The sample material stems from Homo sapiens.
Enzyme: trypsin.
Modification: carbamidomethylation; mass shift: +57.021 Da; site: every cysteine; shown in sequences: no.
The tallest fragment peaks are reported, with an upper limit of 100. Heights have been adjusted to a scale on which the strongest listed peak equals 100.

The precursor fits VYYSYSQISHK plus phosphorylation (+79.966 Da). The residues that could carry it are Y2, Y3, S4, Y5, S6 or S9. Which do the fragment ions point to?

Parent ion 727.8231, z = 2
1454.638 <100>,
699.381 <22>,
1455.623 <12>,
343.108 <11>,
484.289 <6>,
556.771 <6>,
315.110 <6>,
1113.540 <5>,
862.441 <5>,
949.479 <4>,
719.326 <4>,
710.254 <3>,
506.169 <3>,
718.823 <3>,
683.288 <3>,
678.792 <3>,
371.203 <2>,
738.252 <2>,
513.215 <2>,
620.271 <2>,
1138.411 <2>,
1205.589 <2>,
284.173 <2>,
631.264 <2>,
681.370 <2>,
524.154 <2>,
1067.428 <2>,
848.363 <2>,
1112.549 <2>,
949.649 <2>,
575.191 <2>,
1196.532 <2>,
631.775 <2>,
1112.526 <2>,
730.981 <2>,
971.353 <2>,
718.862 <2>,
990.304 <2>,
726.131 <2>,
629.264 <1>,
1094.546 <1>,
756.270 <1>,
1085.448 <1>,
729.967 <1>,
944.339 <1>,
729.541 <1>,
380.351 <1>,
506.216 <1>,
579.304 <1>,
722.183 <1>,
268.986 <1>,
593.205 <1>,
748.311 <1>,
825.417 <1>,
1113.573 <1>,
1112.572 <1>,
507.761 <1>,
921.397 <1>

Assigned site Y2: VY[Phospho]YSYSQISHK. Agreement with b_2 at 343.108, y_9^2 at 556.771 and y_9 at 1112.526 is found for Y2 but not for Y3. There is a fit between b_2 at 343.108, y_9^2 at 556.771 and y_8 at 949.479 and Y2, and none between b_2 at 343.108, y_9^2 at 556.771 and y_8 at 949.479 and S4. For b_2 at 343.108, y_9^2 at 556.771 and y_7 at 862.441, Y2 gives a match and placement on Y5 gives none.

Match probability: 99%
Identified fragments: 1454.638 [parent]; 699.381 [y_6]; 343.108 [b_2]; 484.289 [y_4]; 556.771 [y_9^2]; 315.110 [a_2]; 862.441 [y_7]; 949.479 [y_8]; 719.326 [parent-H2O^2+i]; 506.169 [b_3]; 718.823 [parent-H2O^2]; 371.203 [y_3]; 738.252 [b_5-H2O]; 284.173 [y_2]; 681.370 [y_6-H2O]; 1067.428 [b_8-NH3]; 575.191 [b_4-H2O]; 1112.526 [y_9]; 971.353 [b_7]; 1094.546 [y_9-H2O]; 756.270 [b_5]; 593.205 [b_4]